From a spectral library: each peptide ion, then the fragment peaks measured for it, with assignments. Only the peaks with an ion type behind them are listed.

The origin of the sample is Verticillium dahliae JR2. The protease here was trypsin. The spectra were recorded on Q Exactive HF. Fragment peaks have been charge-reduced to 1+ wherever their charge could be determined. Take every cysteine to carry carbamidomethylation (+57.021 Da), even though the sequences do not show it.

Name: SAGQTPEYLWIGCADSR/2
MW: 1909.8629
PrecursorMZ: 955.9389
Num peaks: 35
159.077 9 b2
175.119 2 y1
186.088 7 int GQ
198.088 2 b3-H2O
199.108 3 int TP
212.102 2 int QT-H2O
216.098 3 b3
227.103 5 int PE
230.113 3 int QT
257.124 3 int AGQ
262.151 23 y2
269.125 3 int GQT-H2O
287.135 6 int GQT
316.161 2 a4
326.147 2 b4-H2O
344.157 6 b4
377.177 2 y3
390.166 8 int PEY
427.194 6 b5-H2O
428.178 4 b5-NH3
445.204 10 b5
448.213 2 y4
503.251 4 int PEYL
608.249 3 y5
665.268 35 y6
689.331 3 int PEYLW
778.353 24 y7
802.410 3 int PEYLWI
816.359 2 b8-H2O
964.430 36 y8
1077.513 19 y9
1240.584 10 y10
1369.618 6 y11
1466.671 100 y12
1567.720 11 y13
Confidence: near certain, 99%